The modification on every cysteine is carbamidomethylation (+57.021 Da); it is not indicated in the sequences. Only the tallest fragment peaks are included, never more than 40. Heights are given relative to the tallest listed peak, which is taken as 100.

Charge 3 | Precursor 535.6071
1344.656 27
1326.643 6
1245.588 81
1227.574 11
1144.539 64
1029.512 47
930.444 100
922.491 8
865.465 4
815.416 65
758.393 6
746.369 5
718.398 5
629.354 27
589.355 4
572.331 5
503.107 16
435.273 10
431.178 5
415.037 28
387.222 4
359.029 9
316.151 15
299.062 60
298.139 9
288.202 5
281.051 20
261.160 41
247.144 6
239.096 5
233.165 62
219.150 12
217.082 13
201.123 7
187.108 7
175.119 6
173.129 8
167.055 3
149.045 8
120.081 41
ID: LFVTDVDGEGHFLR
Estimated confidence: confident
Other possibilities: none
Mods: none; Chemical formula: C73H109N19O22; Precursor error: +0.0 ppm; Intensity explained: 79%; Bond coverage: 13 of 13; Protein's organism: Trichoplusia ni; Precursor neutral mass: 1603.799 Da; Residues whose order the peaks leave open: none
Fragment matches:
F immonium	120.081
internal-VT-28	173.129
y1	175.119
internal-VT	201.123
internal-TD	217.082
internal-FV-28	219.150
a2	233.165
internal-FV	247.144
b2	261.160
y2	288.202
internal-VTD-18	298.139
internal-VTD	316.151
internal-TDVD	431.178
y3	435.273
y4	572.331
y5	629.354
y13^2+	746.369
y6	758.393
y7	815.416
y8	930.444
y9	1029.512
y10	1144.539
y11-18	1227.574
y11	1245.588
y12-18	1326.643
y12	1344.656

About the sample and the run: Organisms in this study: Spodoptera frugiperda and Trichoplusia ni. Recorded for this sample: strain: High Five; material: cells; extract: tryptic peptides, high pH reversed-phase prefractionated; method: MaxQuant Andromeda peak list, HCD FTMS. The sample was digested using trypsin. The software merged each recognised isotope cluster into one peak at charge 1.